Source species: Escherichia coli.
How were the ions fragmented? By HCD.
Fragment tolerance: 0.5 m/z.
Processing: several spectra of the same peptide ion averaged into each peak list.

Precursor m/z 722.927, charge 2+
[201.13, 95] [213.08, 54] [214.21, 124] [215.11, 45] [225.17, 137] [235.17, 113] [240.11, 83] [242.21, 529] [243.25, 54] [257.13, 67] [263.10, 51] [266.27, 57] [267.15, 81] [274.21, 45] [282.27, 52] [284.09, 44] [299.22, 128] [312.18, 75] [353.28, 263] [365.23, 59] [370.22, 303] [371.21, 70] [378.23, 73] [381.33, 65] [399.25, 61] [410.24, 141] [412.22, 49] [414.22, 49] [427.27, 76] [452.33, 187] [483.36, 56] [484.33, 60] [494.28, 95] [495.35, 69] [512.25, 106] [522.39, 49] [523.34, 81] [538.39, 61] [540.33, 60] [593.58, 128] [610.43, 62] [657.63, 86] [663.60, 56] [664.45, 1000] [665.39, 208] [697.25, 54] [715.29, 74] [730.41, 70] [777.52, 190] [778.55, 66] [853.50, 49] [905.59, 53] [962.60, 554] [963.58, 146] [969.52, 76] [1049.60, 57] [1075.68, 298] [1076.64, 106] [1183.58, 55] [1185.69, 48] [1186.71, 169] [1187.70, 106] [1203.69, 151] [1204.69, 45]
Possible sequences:
* LQQLGQIPDVSL[Label:13C(6)]K [almost certain, 99%]
Chemical formula: C58[13C]6H111N17O20
Theoretical neutral mass: 1443.8393 Da
Bonds covered: 9 of 12
Protein match: Ribosomal RNA dihydrouridine synthase (rdsA, P37631)
Residues: 295-307
Species: Escherichia coli
Annotated peaks:
[201.13, 95][unassigned] [213.08, 54][unassigned] [214.21, 124][a2] [215.11, 45][unassigned] [225.17, 137][b2-NH3] [235.17, 113][unassigned] [240.11, 83][unassigned] [242.21, 529][b2] [243.25, 54][unassigned] [257.13, 67][unassigned] [263.10, 51][unassigned] [266.27, 57][y2] [267.15, 81][unassigned] [274.21, 45][unassigned] [282.27, 52][unassigned] [284.09, 44][unassigned] [299.22, 128][unassigned] [312.18, 75][unassigned] [353.28, 263][y3] [365.23, 59][unassigned] [370.22, 303][b3] [371.21, 70][b3 isotope] [378.23, 73][unassigned] [381.33, 65][unassigned] [399.25, 61][unassigned] [410.24, 141][unassigned] [412.22, 49][unassigned] [414.22, 49][unassigned] [427.27, 76][unassigned] [452.33, 187][y4] [483.36, 56][b4] [484.33, 60][unassigned] [494.28, 95][unassigned] [495.35, 69][unassigned] [512.25, 106][unassigned] [522.39, 49][b5-H2O] [523.34, 81][b5-NH3] [538.39, 61][y10²⁺] [540.33, 60][b5] [593.58, 128][y11-H2O²⁺] [610.43, 62][unassigned] [657.63, 86][y12-H2O²⁺] [663.60, 56][unassigned] [664.45, 1000][y6] [665.39, 208][y6 isotope] [697.25, 54][unassigned] [715.29, 74][unassigned] [730.41, 70][unassigned] [777.52, 190][y7] [778.55, 66][y7 isotope] [853.50, 49][unassigned] [905.59, 53][y8] [962.60, 554][y9] [963.58, 146][y9 isotope] [969.52, 76][unassigned] [1049.60, 57][unassigned] [1075.68, 298][y10] [1076.64, 106][y10 isotope] [1183.58, 55][unassigned] [1185.69, 48][y11-H2O] [1186.71, 169][y11-NH3] [1187.70, 106][y11-NH3 isotope] [1203.69, 151][y11] [1204.69, 45][y11 isotope]